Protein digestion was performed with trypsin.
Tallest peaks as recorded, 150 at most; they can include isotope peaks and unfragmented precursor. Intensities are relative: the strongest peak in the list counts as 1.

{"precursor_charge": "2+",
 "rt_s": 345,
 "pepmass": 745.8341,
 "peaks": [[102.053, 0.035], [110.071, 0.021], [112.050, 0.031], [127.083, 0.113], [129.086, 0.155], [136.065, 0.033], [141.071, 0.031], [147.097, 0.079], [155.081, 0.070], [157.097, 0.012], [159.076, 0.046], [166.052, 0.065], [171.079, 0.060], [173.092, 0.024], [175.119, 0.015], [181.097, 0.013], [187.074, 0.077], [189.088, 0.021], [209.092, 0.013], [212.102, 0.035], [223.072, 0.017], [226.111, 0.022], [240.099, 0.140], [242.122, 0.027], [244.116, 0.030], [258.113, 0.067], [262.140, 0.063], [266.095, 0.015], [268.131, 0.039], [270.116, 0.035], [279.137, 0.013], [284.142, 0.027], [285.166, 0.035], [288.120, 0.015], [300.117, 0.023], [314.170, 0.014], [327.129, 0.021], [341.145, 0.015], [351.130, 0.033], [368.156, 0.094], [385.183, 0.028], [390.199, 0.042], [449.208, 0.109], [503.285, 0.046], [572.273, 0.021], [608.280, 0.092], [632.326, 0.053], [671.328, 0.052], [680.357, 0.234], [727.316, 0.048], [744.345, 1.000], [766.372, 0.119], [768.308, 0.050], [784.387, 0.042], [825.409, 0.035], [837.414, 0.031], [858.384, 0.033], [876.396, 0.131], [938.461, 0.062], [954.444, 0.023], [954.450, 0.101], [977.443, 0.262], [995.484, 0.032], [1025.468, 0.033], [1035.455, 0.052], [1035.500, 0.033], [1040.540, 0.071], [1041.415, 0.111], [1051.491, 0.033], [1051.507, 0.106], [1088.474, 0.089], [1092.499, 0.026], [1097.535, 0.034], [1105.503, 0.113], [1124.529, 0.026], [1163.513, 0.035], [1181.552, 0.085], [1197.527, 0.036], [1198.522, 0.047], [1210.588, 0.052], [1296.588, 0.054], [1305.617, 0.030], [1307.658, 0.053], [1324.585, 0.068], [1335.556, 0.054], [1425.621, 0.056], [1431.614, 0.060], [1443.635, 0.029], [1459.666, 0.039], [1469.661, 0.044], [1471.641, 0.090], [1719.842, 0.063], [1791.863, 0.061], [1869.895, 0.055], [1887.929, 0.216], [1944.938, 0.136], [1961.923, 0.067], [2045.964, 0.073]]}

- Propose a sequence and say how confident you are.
  EQQQTEDELQDK (prob. 0.99)

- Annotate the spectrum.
  977.443: y8; 240.099: b2-18; 876.396: y7; 1105.503: y9; 368.156: b3-18; 608.280: y10-18^2; 1088.474: y9-17; 262.140: y2; 632.326: y5; 503.285: y4; 390.199: y3; 858.384: y7-18; 385.183: internal-QQQ

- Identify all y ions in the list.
  y2, y3, y4, y5, y7, y8 and y9.

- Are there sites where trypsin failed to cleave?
  Count: 0.